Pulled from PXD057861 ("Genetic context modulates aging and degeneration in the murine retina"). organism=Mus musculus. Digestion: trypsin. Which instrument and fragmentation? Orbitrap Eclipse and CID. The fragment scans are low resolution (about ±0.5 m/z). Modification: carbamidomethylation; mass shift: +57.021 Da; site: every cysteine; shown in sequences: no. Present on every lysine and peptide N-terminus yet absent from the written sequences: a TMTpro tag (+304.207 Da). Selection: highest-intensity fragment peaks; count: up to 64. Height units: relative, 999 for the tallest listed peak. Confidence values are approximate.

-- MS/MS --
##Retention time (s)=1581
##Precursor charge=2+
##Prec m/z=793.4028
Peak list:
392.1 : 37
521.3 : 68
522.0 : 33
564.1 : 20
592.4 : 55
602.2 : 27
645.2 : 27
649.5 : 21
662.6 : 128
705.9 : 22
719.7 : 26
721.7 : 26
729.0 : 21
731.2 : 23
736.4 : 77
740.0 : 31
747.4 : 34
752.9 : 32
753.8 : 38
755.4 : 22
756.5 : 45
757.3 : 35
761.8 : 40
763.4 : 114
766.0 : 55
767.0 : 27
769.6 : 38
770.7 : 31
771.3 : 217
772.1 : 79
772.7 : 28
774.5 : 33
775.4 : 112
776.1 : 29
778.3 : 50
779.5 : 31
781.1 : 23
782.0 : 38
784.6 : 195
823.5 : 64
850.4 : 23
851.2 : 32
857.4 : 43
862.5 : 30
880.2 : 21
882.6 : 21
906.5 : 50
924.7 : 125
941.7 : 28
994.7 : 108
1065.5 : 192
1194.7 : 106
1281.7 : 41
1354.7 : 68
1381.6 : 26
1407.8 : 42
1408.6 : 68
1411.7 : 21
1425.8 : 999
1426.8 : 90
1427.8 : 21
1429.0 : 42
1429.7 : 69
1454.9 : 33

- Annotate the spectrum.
  784.6 -> p-H2O++, 1065.5 -> y11, 662.6 -> y6, 924.7 -> b7, 763.4 -> y7, 994.7 -> y10, 1194.7 -> y12, 736.4 -> b5, 521.3 -> b2, 823.5 -> b6, 592.4 -> b3, 906.5 -> b7-H2O, 850.4 -> y8, 1411.7 -> b12, 649.5 -> b4

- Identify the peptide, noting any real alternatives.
  1. SEAGSSTPTTSTR - 0.99

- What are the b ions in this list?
  b2, b3, b4, b5, b6, b7 and b12.

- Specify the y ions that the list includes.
  y6, y7, y8, y10, y11 and y12.